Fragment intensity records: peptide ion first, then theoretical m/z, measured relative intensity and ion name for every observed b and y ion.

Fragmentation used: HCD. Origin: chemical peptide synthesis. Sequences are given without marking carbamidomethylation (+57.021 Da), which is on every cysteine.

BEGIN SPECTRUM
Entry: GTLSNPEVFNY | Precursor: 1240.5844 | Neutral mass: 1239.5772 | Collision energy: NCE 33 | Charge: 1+
m/e  Relative intensity  Ion
159.076  77  b2
182.081  19  y1
272.160  117  b3
296.124  436  y2
359.193  184  b4
443.193  255  y3
473.235  999  b5
542.261  369  y4
699.331  325  b7
768.356  801  y6
798.399  330  b8
945.468  74  b9
END SPECTRUM

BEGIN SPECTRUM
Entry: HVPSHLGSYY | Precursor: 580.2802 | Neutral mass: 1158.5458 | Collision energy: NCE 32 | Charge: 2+
m/e  Relative intensity  Ion
182.081  65  y1
237.135  999  b2
279.643  172  b5^2
336.185  67  b6^2
345.145  101  y2
364.696  159  b7^2
408.212  164  b8^2
421.219  47  b4
432.177  7  y3
462.217  4  y8^2
489.198  6  y4
489.743  18  b9^2
558.278  104  b5
602.282  27  y5
671.362  24  b6
728.384  12  b7
739.341  88  y6
815.416  19  b8
826.373  27  y7
923.426  352  y8
978.479  7  b9
1022.494  35  y9
END SPECTRUM

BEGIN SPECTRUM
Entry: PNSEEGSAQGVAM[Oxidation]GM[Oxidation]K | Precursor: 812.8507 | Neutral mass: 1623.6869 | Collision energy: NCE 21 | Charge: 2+
m/e  Relative intensity  Ion
147.113  153  y1
212.103  586  b2
299.135  260  b3
351.170  422  y3
428.178  485  b4
498.205  434  y4
557.220  780  b5
569.242  995  y5
614.242  143  b6
668.311  114  y6
701.274  184  b7
707.303  215  y14^2
725.332  999  y7
764.324  187  y15^2
772.311  621  b8
853.391  584  y8
900.369  470  b9
924.428  387  y9
957.391  84  b10
1011.460  222  y10
1056.459  458  b11
1068.481  755  y11
1127.496  101  b12
1197.524  403  y12
1274.532  163  b13
1326.566  91  y13
1413.599  364  y14
END SPECTRUM

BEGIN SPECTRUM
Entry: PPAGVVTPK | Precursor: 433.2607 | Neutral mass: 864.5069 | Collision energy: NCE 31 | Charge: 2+
m/e  Relative intensity  Ion
147.113  123  y1
195.113  55  b2
244.166  780  y2
266.150  58  b3
323.171  48  b4
345.213  185  y3
384.734  999  y8^2
422.240  233  b5
444.282  79  y4
521.308  247  b6
543.350  22  y5
600.372  343  y6
622.356  294  b7
671.409  455  y7
768.461  772  y8
END SPECTRUM